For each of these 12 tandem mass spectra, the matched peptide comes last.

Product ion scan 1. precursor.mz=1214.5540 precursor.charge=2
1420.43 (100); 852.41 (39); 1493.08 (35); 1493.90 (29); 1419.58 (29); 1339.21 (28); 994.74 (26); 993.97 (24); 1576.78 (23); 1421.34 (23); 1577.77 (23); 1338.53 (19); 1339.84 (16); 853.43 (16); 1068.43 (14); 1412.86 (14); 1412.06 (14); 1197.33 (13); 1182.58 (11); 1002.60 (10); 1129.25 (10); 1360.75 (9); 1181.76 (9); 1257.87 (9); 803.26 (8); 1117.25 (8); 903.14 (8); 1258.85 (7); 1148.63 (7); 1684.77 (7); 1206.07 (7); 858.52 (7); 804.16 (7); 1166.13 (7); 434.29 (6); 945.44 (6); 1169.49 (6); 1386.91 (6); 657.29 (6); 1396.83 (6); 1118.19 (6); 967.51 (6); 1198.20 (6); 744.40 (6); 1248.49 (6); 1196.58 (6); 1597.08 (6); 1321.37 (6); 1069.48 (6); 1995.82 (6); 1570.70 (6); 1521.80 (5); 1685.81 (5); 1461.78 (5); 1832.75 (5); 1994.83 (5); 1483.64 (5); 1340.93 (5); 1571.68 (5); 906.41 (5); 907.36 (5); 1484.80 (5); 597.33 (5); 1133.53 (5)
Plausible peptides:
1. (tmtpro)-EYFNSSTNLTDSC(cam)MDLAR, 0.99
Modifications: a TMTpro tag on the N-terminus and carbamidomethylation on C13
Chemical formula: C95[13C]7H159N25[15N]2O37S2
Calculated monoisotopic mass: 2427.1007 Da
Annotation:
852.41,y7
967.51,y8
1068.43,y9
1181.76,y10
1483.64,y13
1570.70,y14
1684.77,y15
1994.83,y17
434.29,b1
597.33,b2
744.40,b3
858.52,b4
945.44,b5
1133.53,b7
1360.75,b9
1461.78,b10
1576.78,b11
853.43,y7 iso1
1069.48,y9 iso1
1484.80,y13 iso1
1571.68,y14 iso1
1577.77,b11 iso1
1685.81,y15 iso1
1995.82,y17 iso1

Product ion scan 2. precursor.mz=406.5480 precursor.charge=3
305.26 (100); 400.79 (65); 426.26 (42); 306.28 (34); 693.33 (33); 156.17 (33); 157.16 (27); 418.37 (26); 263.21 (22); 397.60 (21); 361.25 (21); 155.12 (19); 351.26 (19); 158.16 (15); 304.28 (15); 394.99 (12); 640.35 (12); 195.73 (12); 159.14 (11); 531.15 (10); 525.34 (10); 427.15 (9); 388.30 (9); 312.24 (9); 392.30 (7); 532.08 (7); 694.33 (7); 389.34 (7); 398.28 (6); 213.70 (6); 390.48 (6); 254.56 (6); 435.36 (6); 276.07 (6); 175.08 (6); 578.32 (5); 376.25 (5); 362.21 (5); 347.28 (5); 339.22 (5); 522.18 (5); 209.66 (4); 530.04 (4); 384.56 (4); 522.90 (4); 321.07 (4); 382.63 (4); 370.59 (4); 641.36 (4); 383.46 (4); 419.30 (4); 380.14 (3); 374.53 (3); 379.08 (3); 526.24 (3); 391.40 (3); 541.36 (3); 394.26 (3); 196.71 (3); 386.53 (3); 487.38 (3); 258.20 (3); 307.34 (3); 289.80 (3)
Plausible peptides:
1. (tmtpro)-IC(cam)DVNHR, 0.99
Modifications: a TMTpro tag on the N-terminus and carbamidomethylation on C2
Chemical formula: C44[13C]7H85N15[15N]2O15S
Calculated monoisotopic mass: 1216.6307 Da
Annotation:
175.08,y1
312.24,y2
426.26,y3
525.34,y4
263.21,y4^2
640.35,y5
418.37,b1
578.32,b2
693.33,b3
419.30,b1 iso1
427.15,y3 iso1
526.24,y4 iso1
641.36,y5 iso1
694.33,b3 iso1

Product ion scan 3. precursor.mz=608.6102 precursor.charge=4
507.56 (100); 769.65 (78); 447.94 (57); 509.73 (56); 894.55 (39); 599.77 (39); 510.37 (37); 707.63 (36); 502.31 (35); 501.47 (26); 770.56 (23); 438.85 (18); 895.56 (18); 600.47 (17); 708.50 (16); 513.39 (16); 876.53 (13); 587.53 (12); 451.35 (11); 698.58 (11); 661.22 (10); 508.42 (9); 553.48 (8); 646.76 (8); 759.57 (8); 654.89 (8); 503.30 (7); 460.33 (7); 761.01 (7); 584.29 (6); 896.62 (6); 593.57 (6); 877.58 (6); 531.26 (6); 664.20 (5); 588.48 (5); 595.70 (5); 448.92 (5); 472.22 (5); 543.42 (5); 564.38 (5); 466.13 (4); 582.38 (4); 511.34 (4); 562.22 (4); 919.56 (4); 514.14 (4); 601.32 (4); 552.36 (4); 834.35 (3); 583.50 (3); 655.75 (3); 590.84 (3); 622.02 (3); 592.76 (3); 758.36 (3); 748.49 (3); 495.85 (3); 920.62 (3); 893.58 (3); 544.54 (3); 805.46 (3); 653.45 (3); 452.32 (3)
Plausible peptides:
1. (tmtpro)-LSGWGNVSK(tmtpro)PSGTTK(tmtpro), 0.99
Modifications: a TMTpro tag on the N-terminus, a TMTpro tag on K9 and a TMTpro tag on K15
Chemical formula: C90[13C]21H182N22[15N]6O31
Calculated monoisotopic mass: 2430.4052 Da
Annotation:
451.35,y1
552.36,y2
653.45,y3
894.55,y6
447.94,y6^2
707.63,y8^2
805.46,b5
919.56,b6
509.73,b7^2
553.48,b8^2
769.65,b9^2
876.53,y6-H2O
698.58,y8-H2O^2
452.32,y1 iso1
895.56,y6 iso1
920.62,b6 iso1

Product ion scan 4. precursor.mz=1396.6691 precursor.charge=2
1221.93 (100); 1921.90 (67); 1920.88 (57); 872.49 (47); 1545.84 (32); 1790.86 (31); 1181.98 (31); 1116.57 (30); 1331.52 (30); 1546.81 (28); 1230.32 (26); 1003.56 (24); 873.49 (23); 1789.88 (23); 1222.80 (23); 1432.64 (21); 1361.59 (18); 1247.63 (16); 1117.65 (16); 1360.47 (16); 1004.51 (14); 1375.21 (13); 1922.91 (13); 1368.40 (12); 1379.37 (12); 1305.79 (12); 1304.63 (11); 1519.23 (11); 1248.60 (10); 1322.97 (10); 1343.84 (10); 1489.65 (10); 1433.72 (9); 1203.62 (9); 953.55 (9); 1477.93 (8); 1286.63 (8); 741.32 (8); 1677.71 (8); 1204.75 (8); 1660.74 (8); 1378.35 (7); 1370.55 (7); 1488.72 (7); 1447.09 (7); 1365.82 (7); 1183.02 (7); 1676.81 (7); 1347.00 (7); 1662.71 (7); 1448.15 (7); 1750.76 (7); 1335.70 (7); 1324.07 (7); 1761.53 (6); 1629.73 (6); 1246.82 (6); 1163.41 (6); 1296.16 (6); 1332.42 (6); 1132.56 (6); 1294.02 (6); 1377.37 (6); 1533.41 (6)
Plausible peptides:
1. (tmtpro)-DIEQYYSTQIDEMPMNVADLI, 0.90
Modifications: a TMTpro tag on the N-terminus
Chemical formula: C116[13C]7H191N25[15N]2O42S2
Calculated monoisotopic mass: 2791.3257 Da
Annotation:
872.49,y8
1003.56,y9
1132.56,y10
1247.63,y11
1488.72,y13
1676.81,y15
953.55,b5
1116.57,b6
1203.62,b7
1304.63,b8
1432.64,b9
1545.84,b10
1660.74,b11
1789.88,b12
1920.88,b13
1286.63,b8-H2O
873.49,y8 iso1
1004.51,y9 iso1
1117.65,b6 iso1
1204.75,b7 iso1
1248.60,y11 iso1
1433.72,b9 iso1
1546.81,b10 iso1
1677.71,y15 iso1
1790.86,b12 iso1
1921.90,b13 iso1

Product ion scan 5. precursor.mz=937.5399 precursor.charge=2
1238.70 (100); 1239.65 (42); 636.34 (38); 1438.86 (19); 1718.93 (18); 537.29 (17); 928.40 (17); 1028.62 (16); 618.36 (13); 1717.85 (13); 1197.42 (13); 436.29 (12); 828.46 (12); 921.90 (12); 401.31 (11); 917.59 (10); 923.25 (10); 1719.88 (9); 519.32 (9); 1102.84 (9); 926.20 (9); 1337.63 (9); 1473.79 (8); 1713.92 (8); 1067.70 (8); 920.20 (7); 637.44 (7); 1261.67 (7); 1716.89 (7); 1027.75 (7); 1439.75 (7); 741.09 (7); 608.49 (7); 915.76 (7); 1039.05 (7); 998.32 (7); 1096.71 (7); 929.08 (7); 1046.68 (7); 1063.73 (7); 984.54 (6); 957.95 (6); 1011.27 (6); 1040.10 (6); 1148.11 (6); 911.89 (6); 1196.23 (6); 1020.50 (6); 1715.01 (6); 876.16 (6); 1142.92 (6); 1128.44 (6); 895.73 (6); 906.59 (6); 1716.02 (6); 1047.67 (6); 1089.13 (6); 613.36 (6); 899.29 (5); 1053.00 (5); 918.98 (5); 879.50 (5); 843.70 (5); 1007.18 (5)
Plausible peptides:
1. (tmtpro)-MTVPISITNPDLLR, 0.99
Modifications: a TMTpro tag on the N-terminus
Chemical formula: C77[13C]7H145N19[15N]2O24S
Calculated monoisotopic mass: 1873.0668 Da
Annotation:
401.31,y3
613.36,y5
1028.62,y9
1238.70,y11
1337.63,y12
1438.86,y13
436.29,b1
537.29,b2
636.34,b3
1046.68,b7
1261.67,b9
1473.79,b11
519.32,b2-H2O
618.36,b3-H2O
608.49,a3
828.46,y7 or b5-H2O
928.40,precursor-H2O^2
637.44,b3 iso1
1239.65,y11 iso1
1439.75,y13 iso1

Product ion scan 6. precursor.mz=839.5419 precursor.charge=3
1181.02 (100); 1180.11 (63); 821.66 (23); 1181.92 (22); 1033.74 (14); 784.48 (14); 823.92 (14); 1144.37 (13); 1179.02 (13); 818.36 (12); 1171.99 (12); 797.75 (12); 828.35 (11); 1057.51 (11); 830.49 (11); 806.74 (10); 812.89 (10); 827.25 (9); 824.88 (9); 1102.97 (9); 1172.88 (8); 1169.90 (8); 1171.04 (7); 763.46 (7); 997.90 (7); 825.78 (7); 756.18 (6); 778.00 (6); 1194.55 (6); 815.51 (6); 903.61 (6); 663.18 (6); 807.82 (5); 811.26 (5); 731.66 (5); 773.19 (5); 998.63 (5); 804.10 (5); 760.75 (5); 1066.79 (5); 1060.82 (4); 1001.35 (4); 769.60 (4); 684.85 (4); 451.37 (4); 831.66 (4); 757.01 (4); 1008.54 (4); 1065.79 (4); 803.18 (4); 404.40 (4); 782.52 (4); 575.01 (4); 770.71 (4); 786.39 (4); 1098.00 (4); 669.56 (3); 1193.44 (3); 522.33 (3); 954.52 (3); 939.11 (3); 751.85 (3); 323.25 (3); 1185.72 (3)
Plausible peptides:
1. (tmtpro)-VLK(tmtpro)AQAQSQK(tmtpro)AK(tmtpro), 0.90
Modifications: a TMTpro tag on the N-terminus, a TMTpro tag on K3, a TMTpro tag on K10 and a TMTpro tag on K12
Chemical formula: C88[13C]28H202N22[15N]8O29
Calculated monoisotopic mass: 2515.5956 Da
Annotation:
451.37,y1
522.33,y2
954.52,y3
1169.90,y5
784.48,y9^2
1057.51,y11^2
404.40,b1
1033.74,b11^2

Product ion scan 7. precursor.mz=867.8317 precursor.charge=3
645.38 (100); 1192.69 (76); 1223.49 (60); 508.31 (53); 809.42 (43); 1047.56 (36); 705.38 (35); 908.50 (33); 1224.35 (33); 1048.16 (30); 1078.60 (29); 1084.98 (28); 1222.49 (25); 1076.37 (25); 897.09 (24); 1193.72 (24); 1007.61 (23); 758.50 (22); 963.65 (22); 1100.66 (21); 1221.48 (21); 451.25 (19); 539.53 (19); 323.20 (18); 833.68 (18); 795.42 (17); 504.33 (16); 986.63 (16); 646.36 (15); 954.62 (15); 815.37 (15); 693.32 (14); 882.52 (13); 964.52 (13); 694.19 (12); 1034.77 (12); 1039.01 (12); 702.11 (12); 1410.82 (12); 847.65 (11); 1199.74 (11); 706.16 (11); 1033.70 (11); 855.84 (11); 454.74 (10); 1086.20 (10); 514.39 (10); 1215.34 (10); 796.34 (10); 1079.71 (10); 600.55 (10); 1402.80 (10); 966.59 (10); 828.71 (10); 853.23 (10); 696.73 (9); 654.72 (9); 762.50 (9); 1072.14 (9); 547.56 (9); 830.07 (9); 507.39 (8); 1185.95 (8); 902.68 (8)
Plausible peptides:
1. (tmtpro)-ELFDVVANPLVNDLIHGK(tmtpro), 0.99
Modifications: a TMTpro tag on the N-terminus and a TMTpro tag on K18
Chemical formula: C107[13C]14H195N25[15N]4O33
Calculated monoisotopic mass: 2600.4823 Da
Annotation:
451.25,y1
508.31,y2
645.38,y3
323.20,y3^2
758.50,y4
986.63,y6
1100.66,y7
1199.74,y8
600.55,y8^2
705.38,y10^2
762.50,y11^2
847.65,y13^2
897.09,y14^2
954.62,y15^2
809.42,b4
908.50,b5
1007.61,b6
1078.60,b7
1192.69,b8
1402.80,b10
702.11,b10^2
1047.56,b16^2
646.36,y3 iso1
1079.71,b7 iso1
1193.72,b8 iso1

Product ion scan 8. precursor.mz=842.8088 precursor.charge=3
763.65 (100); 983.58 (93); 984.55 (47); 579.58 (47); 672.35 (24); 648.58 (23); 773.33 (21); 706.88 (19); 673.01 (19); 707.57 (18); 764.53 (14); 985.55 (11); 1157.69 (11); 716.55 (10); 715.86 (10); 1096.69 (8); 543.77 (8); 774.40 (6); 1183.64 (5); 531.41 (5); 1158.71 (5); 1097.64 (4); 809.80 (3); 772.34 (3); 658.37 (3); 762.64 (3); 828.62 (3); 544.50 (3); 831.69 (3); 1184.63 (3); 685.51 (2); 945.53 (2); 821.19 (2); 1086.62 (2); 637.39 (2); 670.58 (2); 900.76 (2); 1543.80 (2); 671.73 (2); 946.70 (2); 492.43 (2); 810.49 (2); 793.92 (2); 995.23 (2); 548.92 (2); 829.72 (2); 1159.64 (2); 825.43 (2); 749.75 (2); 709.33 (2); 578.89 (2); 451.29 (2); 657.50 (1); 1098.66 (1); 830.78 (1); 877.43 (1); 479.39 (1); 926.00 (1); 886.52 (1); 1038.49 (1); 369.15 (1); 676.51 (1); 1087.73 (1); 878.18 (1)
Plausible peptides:
1. (tmtpro)-LLPSIEEAWSLPIPAELTSR, 0.99
Modifications: a TMTpro tag on the N-terminus
Chemical formula: C110[13C]7H189N25[15N]2O34
Calculated monoisotopic mass: 2525.4066 Da
Annotation:
773.33,y7
983.58,y9
1096.69,y10
1183.64,y11
685.51,y12^2
531.41,b2
828.62,b5
1086.62,b7
543.77,b7^2
1157.69,b8
579.58,b8^2
672.35,b9^2
715.86,b10^2
772.34,b11^2
821.19,b12^2
658.37,y6-H2O
706.88,b10-H2O^2
763.65,b11-H2O^2
774.40,y7 iso1
829.72,b5 iso1
984.55,y9 iso1
1087.73,b7 iso1
1097.64,y10 iso1
1158.71,b8 iso1
1184.63,y11 iso1

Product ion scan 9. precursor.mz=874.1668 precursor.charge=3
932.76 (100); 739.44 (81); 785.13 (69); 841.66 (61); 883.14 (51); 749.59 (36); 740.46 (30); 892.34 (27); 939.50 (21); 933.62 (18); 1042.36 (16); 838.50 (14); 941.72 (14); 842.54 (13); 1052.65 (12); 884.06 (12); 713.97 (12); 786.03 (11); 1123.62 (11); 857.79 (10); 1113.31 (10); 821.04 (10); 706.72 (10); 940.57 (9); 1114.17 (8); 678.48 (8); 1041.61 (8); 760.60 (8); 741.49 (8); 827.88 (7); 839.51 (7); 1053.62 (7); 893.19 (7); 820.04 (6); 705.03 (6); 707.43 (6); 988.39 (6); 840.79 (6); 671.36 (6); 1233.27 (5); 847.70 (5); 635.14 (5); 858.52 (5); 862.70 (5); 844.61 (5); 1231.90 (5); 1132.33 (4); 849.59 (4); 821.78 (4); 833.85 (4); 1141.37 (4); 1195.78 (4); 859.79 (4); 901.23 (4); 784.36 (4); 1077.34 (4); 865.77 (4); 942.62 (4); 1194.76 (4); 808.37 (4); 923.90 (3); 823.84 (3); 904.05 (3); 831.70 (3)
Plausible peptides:
1. (tmtpro)-K(tmtpro)EMASLSAAAITVPPSVPSR, 0.90
Modifications: a TMTpro tag on the N-terminus and a TMTpro tag on K1
Chemical formula: C103[13C]14H200N26[15N]4O34S
Calculated monoisotopic mass: 2619.4915 Da
Annotation:
739.44,y7
838.50,y8
939.50,y9
1052.65,y10
1123.62,y11
1194.76,y12
678.48,b7^2
713.97,b8^2
749.59,b9^2
785.13,b10^2
841.66,b11^2
892.34,b12^2
941.72,b13^2
849.59,b2-NH3
883.14,b12-H2O^2
932.76,b13-H2O^2
740.46,y7 iso1
839.51,y8 iso1
940.57,y9 iso1
1053.62,y10 iso1

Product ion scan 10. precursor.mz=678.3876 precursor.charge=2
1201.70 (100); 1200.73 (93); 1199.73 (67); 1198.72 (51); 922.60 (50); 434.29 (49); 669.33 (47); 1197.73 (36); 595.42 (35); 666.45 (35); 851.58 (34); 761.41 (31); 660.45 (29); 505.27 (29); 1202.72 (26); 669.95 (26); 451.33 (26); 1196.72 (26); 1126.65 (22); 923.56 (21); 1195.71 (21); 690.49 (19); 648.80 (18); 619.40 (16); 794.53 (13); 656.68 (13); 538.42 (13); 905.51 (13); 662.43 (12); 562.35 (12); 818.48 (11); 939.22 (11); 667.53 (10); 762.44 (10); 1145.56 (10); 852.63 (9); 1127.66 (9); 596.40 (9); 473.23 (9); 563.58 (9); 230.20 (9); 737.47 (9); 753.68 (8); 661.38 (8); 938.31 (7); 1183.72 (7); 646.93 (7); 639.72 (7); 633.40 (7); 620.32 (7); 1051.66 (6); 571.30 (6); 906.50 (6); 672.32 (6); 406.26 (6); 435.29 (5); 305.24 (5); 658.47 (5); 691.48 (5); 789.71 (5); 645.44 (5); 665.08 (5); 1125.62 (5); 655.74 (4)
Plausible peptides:
1. (tmtpro)-EAGGAAGSK(tmtpro), 0.99
Modifications: a TMTpro tag on the N-terminus and a TMTpro tag on K9
Chemical formula: C45[13C]14H100N12[15N]4O19
Calculated monoisotopic mass: 1354.7702 Da
Annotation:
451.33,y1
538.42,y2
595.42,y3
666.45,y4
737.47,y5
794.53,y6
851.58,y7
922.60,y8
434.29,b1
505.27,b2
562.35,b3
619.40,b4
690.49,b5
761.41,b6
818.48,b7
905.51,b8
672.32,b5-H2O
406.26,a1
662.43,a5
669.33,precursor-H2O^2
435.29,b1 iso1
596.40,y3 iso1
620.32,b4 iso1
667.53,y4 iso1
691.48,b5 iso1
762.44,b6 iso1
852.63,y7 iso1
906.50,b8 iso1
923.56,y8 iso1

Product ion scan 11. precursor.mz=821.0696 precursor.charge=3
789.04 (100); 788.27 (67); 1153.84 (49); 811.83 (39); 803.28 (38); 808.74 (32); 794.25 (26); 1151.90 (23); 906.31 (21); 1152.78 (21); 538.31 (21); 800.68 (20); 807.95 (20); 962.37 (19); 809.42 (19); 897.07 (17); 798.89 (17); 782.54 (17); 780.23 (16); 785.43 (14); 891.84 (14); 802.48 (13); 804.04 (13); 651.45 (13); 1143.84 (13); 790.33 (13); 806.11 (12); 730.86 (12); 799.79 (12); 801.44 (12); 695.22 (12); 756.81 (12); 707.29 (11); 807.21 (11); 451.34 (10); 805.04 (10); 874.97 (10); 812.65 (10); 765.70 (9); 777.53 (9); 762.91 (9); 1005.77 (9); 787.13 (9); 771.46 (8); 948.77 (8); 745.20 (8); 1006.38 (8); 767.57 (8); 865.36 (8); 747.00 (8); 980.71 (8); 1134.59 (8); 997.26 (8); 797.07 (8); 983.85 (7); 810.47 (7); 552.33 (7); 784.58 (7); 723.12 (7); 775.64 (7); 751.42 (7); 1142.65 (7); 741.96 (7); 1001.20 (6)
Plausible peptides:
1. (tmtpro)-ESC(cam)IANSGSDC(cam)TSHLSK(tmtpro), 0.90
Modifications: a TMTpro tag on the N-terminus, carbamidomethylation on C3, carbamidomethylation on C11 and a TMTpro tag on K17
Chemical formula: C87[13C]14H167N25[15N]4O37S2
Calculated monoisotopic mass: 2460.1870 Da
Annotation:
451.34,y1
538.31,y2
651.45,y3
788.27,y4
741.96,y11^2
798.89,y12^2
794.25,b4
865.36,b5

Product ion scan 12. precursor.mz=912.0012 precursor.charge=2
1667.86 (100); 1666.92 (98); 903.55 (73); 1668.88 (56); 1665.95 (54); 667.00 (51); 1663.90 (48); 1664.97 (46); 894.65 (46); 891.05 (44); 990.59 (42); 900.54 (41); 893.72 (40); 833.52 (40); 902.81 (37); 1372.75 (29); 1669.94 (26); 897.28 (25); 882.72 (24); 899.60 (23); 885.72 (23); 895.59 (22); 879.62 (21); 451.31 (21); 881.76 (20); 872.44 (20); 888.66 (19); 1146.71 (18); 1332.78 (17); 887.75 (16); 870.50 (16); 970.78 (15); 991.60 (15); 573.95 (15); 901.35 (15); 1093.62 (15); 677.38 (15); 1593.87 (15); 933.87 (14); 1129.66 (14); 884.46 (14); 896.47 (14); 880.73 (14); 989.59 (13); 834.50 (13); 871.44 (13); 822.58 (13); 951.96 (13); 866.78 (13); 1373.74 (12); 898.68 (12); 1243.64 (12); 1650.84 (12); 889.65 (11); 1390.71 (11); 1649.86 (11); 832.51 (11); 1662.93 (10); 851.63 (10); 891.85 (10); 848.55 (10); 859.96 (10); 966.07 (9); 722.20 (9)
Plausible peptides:
1. (tmtpro)-GEGERPAQNEK(tmtpro), 0.99
Modifications: a TMTpro tag on the N-terminus and a TMTpro tag on K11
Chemical formula: C64[13C]14H129N19[15N]4O26
Calculated monoisotopic mass: 1821.9830 Da
Annotation:
451.31,y1
822.58,y4
893.72,y5
990.59,y6
1146.71,y7
573.95,y7^2
1332.78,y9
667.00,y9^2
677.38,b4
833.52,b5
1129.66,b8
1243.64,b9
1372.75,b10
902.81,precursor-H2O^2
834.50,b5 iso1
991.60,y6 iso1
1373.74,b10 iso1

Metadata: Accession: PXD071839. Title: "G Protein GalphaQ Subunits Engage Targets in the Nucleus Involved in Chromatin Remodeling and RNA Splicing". The material is from Homo sapiens. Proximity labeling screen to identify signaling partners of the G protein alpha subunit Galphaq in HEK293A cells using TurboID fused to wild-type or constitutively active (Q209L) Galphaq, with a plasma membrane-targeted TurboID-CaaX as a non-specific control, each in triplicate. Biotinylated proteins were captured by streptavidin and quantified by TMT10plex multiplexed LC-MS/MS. Recorded for this sample: strain: HEK293A; material: cells; extract: streptavidin pulldown of biotinylated proteins; multiplexed conditions: Galphaq(Q209L)-TurboID, Galphaq(wild type)-TurboID, TurboID-CaaX control. The peptides result from digestion with trypsin. The instrument was Orbitrap Fusion, and the fragmentation method was CID. Fragment m/z values are accurate only to about 0.5.